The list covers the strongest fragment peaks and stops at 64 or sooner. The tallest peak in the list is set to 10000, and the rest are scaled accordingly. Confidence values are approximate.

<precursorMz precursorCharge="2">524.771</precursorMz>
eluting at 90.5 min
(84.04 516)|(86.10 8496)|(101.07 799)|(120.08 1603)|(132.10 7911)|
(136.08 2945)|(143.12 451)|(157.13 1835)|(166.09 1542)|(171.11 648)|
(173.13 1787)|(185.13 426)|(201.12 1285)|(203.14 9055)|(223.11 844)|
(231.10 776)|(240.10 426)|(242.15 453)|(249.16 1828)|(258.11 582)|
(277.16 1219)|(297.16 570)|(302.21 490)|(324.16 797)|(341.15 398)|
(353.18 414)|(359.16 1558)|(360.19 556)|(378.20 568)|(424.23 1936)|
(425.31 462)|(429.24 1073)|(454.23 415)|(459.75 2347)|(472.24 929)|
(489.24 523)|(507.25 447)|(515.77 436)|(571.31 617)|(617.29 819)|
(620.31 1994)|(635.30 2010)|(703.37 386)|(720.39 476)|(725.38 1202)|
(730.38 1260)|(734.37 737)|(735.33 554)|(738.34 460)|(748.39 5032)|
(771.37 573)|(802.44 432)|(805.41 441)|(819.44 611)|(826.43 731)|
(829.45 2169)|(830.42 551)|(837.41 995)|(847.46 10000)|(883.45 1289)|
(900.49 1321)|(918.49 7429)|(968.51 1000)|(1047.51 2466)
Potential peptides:
  SLLDPAQTGF (near certain, 99%)
Mods: none
Formula: C47H73N11O16
Calculated monoisotopic mass: 1047.5237 Da
Source protein: Zinc finger protein 496 (ZNF496, Q96IT1)
Protein positions: 236-245
Taxon: Homo sapiens
Matched peaks: {"immonium Q-NH3": 84.04, "immonium L/I": 86.10, "immonium Q": 101.07, "immonium F": 120.08, "y1": 166.09, "a2": 173.13, "b2": 201.12, "y2": 223.11, "int(PAQ)": 297.16, "y3": 324.16, "b4": 429.24, "p-H2O 2+": 515.77, "y6": 620.31, "b7": 725.38, "y7": 735.33, "b8": 826.43, "b9": 883.45}

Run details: The sample derives from Homo sapiens. Sample details: run type: fraction series; strain: SK-N-MC expressing HLA-A*02:01; material: cells; health: Ewing sarcoma; treatment: untreated; extract: HLA class I peptides (bb7.2 immunoprecipitation); fraction: 7. The analysis was done without digesting the sample with a protease. Instrument for these spectra: Orbitrap Fusion.